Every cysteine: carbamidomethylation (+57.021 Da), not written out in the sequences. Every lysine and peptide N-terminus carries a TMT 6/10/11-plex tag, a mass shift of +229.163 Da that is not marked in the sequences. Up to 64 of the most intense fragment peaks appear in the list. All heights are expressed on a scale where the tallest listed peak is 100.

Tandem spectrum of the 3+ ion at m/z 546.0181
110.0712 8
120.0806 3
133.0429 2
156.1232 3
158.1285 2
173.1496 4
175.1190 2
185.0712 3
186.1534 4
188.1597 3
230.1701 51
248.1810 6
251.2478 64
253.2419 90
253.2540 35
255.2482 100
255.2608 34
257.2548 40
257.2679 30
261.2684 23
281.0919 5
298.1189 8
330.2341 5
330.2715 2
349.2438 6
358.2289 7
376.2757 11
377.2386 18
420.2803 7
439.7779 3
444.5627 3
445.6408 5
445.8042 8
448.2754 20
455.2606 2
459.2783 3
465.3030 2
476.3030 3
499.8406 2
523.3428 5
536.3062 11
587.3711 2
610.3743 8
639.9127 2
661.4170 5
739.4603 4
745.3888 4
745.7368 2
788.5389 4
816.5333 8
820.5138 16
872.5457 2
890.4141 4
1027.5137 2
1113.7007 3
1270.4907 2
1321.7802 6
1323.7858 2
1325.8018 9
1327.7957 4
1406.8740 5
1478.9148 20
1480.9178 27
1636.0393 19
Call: QTKPLSFK - 0.90
Modified residues: only the fixed ones; Elemental formula: C68[13C]12H133N14[15N]3O18; Precursor mass error: -0.2 ppm; Intensity explained: 18%; Bond coverage: 6 of 7; Organism: Cyprinodon variegatus; Precursor neutral mass: 1635.032 Da
Annotated peaks: 120.0806 = imm F | 230.1701 = tag ion | 330.2341 = a(1) | 358.2289 = b(1) | 376.2757 = y(1) | 459.2783 = b(2) | 523.3428 = y(2) | 610.3743 = y(3) | 639.9127 = y(7)^2+ | 788.5389 = a(3) | 816.5333 = b(3) | 820.5138 = y(5) | 1113.7007 = b(6) | 1636.0393 = prec

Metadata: Taxon: Cyprinodon variegatus. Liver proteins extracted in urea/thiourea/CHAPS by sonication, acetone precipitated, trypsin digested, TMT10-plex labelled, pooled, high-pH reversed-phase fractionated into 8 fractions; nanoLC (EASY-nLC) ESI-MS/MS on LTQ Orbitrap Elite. Digestion enzyme: trypsin. The measurements were made on LTQ Orbitrap Elite.